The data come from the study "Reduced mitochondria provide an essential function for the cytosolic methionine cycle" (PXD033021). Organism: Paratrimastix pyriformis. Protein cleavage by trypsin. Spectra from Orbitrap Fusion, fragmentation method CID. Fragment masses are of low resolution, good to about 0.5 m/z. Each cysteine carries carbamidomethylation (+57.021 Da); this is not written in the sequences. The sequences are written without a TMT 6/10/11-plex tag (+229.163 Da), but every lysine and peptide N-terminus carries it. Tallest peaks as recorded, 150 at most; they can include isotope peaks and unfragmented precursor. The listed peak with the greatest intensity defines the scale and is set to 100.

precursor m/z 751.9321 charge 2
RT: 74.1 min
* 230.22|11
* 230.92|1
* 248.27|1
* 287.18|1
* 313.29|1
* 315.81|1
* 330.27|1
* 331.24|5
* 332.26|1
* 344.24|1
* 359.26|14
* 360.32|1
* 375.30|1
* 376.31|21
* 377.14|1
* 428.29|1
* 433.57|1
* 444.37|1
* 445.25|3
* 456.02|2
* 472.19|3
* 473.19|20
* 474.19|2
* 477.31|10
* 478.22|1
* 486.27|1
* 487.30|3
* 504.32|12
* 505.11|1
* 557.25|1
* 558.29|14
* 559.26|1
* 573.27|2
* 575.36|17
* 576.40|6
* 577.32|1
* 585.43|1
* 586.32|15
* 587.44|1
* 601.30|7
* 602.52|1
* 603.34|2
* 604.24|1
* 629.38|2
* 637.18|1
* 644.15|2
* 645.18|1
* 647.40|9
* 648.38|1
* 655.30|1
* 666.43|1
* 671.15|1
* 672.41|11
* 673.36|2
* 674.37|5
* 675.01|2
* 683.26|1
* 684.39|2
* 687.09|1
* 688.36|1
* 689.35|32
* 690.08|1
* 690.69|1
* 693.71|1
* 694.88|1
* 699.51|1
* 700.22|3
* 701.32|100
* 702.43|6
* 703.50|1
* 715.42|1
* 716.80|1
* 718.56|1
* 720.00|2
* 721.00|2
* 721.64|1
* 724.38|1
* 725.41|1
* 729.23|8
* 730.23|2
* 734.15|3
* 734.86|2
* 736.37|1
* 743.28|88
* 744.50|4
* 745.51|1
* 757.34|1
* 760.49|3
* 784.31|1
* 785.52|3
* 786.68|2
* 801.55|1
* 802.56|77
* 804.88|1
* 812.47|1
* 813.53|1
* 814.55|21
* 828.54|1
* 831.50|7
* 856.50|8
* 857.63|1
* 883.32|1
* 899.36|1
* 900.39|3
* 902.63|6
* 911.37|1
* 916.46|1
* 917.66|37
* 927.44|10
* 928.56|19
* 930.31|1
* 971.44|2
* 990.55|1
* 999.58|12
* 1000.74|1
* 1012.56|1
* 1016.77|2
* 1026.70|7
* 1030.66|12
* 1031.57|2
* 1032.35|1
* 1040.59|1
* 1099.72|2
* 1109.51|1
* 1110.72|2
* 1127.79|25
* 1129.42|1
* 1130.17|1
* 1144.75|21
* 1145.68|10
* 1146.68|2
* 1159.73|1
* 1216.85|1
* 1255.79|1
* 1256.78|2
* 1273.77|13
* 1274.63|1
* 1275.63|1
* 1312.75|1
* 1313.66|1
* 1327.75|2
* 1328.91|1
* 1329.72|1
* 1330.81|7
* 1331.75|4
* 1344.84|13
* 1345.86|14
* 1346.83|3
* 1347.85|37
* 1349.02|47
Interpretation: ENIDINAQK 99%
Chemical formula: C59[13C]8H113N15[15N]2O21
Monoisotopic mass: 1501.8506 Da
Protein: U3 small nucleolar RNA-associated protein 7 (PAPYR_2319, A0ABQ8USG7)
Taxon: Paratrimastix pyriformis
Neutral mass: 1501.850 Da
Fragment annotation: {"331.24": "a1", "359.26": "b1", "360.32": "b1+i", "376.31": "y1", "377.14": "y1+i", "445.25": "a2", "473.19": "b2", "474.19": "b2+i", "487.30": "y2-NH3", "504.32": "y2", "558.29": "a3 or y3-NH3", "575.36": "y3", "576.40": "y3+i", "586.32": "b3", "587.44": "b3+i", "672.41": "y4-NH3", "673.36": "y4-NH3+i", "684.39": "b4-NH3", "689.35": "y4", "701.32": "b4", "702.43": "b4+i", "743.28": "precursor-H2O^2", "785.52": "y5-NH3", "786.68": "y5-NH3+i", "802.56": "y5", "814.55": "b5", "917.66": "y6", "928.56": "b6", "999.58": "b7", "1000.74": "b7+i", "1030.66": "y7", "1031.57": "y7+i", "1127.79": "b8 or y8-NH3", "1144.75": "y8", "1145.68": "y8+i"}